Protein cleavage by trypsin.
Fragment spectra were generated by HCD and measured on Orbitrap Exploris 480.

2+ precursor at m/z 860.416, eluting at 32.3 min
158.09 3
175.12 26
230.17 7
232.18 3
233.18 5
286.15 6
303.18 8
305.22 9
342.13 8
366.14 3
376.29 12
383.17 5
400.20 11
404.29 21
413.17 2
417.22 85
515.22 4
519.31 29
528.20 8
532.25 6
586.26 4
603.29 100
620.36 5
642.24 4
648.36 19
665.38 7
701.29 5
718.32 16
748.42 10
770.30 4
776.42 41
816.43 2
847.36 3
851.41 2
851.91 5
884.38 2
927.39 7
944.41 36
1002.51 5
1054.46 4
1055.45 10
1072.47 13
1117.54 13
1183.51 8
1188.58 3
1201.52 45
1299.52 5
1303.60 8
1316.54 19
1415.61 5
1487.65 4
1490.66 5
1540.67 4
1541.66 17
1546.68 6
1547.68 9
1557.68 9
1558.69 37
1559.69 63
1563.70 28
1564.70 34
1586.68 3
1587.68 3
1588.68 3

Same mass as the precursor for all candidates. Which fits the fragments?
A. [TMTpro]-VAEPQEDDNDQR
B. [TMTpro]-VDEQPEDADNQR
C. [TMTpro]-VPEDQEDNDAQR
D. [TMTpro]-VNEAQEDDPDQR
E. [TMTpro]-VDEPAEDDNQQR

B = [TMTpro]-VDEQPEDADNQR. Count the b and y ions that match: 6 for A, 19 for B, 9 for C, 4 for D and 9 for E.

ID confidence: 0.99
Fragment assignments: 175.12 [y1] | 303.18 [y2] | 417.22 [y3] | 532.25 [y4] | 603.29 [y5] | 718.32 [y6] | 847.36 [y7] | 944.41 [y8] | 1072.47 [y9] | 1201.52 [y10] | 1316.54 [y11] | 404.29 [b1] | 519.31 [b2] | 648.36 [b3] | 776.42 [b4] | 1002.51 [b6] | 1117.54 [b7] | 1188.58 [b8] | 1303.60 [b9] | 158.09 [y1-NH3] | 286.15 [y2-NH3] | 400.20 [y3-NH3] | 515.22 [y4-NH3] | 586.26 [y5-NH3] | 701.29 [y6-NH3] | 927.39 [y8-NH3] | 1054.46 [y9-H2O] | 1055.45 [y9-NH3] | 1183.51 [y10-H2O] | 1299.52 [y11-NH3] | 376.29 [a1] | 620.36 [a3] | 748.42 [a4] | 851.41 [prec-H2O^2] | 851.91 [prec-NH3^2] | 342.13 [int(PED)] | 413.17 [int(PEDA)] | 528.20 [int(PEDAD)] | 642.24 [int(PEDADN)] | 305.22 [tag ion]